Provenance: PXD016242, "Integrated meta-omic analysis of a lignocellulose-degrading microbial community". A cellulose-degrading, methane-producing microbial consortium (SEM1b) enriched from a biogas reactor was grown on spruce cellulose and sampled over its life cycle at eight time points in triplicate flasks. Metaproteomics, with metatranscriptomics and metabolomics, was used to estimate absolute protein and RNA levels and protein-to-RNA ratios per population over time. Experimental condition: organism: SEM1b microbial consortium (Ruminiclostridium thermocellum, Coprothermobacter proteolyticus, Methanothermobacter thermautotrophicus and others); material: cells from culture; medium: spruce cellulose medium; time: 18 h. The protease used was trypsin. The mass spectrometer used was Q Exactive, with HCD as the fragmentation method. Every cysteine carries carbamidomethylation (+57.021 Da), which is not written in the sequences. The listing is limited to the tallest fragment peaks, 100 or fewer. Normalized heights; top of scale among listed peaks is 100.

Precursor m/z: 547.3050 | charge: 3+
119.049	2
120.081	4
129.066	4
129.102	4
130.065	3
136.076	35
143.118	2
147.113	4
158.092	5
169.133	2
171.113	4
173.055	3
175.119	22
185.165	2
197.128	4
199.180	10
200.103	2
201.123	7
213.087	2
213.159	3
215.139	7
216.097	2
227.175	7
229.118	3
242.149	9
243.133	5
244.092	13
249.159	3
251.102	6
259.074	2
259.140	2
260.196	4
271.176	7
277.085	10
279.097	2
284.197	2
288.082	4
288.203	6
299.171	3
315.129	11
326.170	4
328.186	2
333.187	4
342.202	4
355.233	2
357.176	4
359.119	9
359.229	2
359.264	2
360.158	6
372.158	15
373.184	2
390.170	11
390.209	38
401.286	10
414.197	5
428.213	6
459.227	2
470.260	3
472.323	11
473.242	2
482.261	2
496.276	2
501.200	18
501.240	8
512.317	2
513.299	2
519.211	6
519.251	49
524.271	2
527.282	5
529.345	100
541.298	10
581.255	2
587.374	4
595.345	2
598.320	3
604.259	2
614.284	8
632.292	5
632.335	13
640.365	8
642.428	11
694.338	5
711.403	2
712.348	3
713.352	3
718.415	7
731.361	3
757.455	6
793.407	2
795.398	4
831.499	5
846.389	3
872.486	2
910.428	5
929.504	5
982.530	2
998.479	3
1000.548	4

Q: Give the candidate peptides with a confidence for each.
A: LLDQAVAGDN(deam)IGALLR
Probability: 0.99

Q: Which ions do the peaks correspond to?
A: 158.092 is y1-NH3; 175.119 is y1; 199.180 is a2; 227.175 is b2; 242.149 is internal AVA; 244.092 is internal AGD; 271.176 is y2-NH3; 288.082 is internal GDN(deam); 288.203 is y2; 299.171 is internal QAV; 315.129 is internal DQA; 342.202 is b3; 355.233 is internal IGAL; 357.176 is internal LDQ; 359.119 is internal AGDN(deam); 401.286 is y3; 414.197 is internal DQAV; 428.213 is internal LDQA; 470.260 is b4; 472.323 is y4; 512.317 is y5-NH3; 513.299 is a5; 524.271 is b5-NH3; 529.345 is y5; 541.298 is b5; 640.365 is b6; 642.428 is y6; 711.403 is b7; 757.455 is y7; 872.486 is y8; 929.504 is y9; 982.530 is y10-H2O; 998.479 is b10; 1000.548 is y10

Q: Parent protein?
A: Elongation factor Tu (tuf, A3DJ00, Acetivibrio thermocellus), residues 271 to 286.

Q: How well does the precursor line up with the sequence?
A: Against the calculated m/z of 547.3053, the error is -0.6 ppm.

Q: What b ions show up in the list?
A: b2, b3, b4, b5, b6, b7 and b10.